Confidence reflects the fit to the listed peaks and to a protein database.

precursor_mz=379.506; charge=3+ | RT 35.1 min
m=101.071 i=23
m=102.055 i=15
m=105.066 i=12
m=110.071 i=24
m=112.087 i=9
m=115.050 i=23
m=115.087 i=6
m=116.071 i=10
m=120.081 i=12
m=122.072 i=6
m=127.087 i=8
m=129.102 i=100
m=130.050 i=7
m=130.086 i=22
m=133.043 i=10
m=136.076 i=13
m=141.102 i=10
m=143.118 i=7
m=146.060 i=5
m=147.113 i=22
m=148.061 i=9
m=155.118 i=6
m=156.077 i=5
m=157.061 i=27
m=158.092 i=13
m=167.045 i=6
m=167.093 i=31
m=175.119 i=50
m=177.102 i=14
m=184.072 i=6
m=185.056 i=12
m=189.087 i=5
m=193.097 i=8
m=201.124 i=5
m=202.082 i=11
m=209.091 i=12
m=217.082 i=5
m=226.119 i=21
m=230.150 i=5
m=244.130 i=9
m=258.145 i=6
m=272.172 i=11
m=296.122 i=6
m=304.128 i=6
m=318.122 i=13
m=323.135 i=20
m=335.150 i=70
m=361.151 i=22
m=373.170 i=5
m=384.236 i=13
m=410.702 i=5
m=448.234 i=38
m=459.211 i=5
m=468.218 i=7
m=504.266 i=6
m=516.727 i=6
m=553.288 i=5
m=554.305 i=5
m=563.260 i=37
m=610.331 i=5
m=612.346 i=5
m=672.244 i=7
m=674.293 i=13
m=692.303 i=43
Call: SNDKEDLC[Carbamidomethyl]R
Confidence: secure
Mods: carbamidomethylation on C8 | Molecular formula: C43H73N15O19S | Calculated mass: 1135.4928 Da | Intensity explained: 39% | Bond coverage: 7 of 8 | Protein: Serine protease inhibitor Kazal-type 5 (SPINK5, Q9NQ38) | Protein positions: 842-850 | Protein's organism: Homo sapiens | Precursor neutral mass: 1135.496 Da
Labelled peaks:
m=101.071 i=23 n/a
m=102.055 i=15 E immonium
m=105.066 i=12 n/a
m=110.071 i=24 n/a
m=112.087 i=9 R-NH3 immonium
m=115.050 i=23 n/a
m=115.087 i=6 n/a
m=116.071 i=10 n/a
m=120.081 i=12 n/a
m=122.072 i=6 n/a
m=127.087 i=8 n/a
m=129.102 i=100 n/a
m=130.050 i=7 n/a
m=130.086 i=22 n/a
m=133.043 i=10 C(cam) immonium
m=136.076 i=13 n/a
m=141.102 i=10 n/a
m=143.118 i=7 n/a
m=146.060 i=5 n/a
m=147.113 i=22 n/a
m=148.061 i=9 n/a
m=155.118 i=6 n/a
m=156.077 i=5 n/a
m=157.061 i=27 n/a
m=158.092 i=13 y(1)-NH3
m=167.045 i=6 n/a
m=167.093 i=31 n/a
m=175.119 i=50 y(1)
m=177.102 i=14 n/a
m=184.072 i=6 b(2)-H2O
m=185.056 i=12 b(2)-NH3
m=189.087 i=5 n/a
m=193.097 i=8 n/a
m=201.124 i=5 n/a
m=202.082 i=11 b(2)
m=209.091 i=12 n/a
m=217.082 i=5 n/a
m=226.119 i=21 n/a
m=230.150 i=5 n/a
m=244.130 i=9 n/a
m=258.145 i=6 n/a
m=272.172 i=11 n/a
m=296.122 i=6 n/a
m=304.128 i=6 n/a
m=318.122 i=13 y(2)-NH3
m=323.135 i=20 n/a
m=335.150 i=70 y(2)
m=361.151 i=22 n/a
m=373.170 i=5 int. DKE
m=384.236 i=13 n/a
m=410.702 i=5 y(6)²⁺
m=448.234 i=38 y(3)
m=459.211 i=5 y(7)-H2O²⁺
m=468.218 i=7 y(7)²⁺
m=504.266 i=6 n/a
m=516.727 i=6 y(8)-NH3²⁺
m=553.288 i=5 n/a
m=554.305 i=5 n/a
m=563.260 i=37 y(4)
m=610.331 i=5 n/a
m=612.346 i=5 n/a
m=672.244 i=7 b(6)-NH3
m=674.293 i=13 y(5)-H2O
m=692.303 i=43 y(5)

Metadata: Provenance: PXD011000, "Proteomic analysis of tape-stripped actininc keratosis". The analysed material came from Homo sapiens. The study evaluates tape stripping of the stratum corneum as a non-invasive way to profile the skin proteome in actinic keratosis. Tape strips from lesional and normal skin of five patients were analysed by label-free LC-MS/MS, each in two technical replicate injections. Sample details: material: skin stratum corneum (tape strip); clinical group: actinic keratosis lesion. Proteolysis: trypsin. Note that the data were acquired on Q Exactive with HCD fragmentation.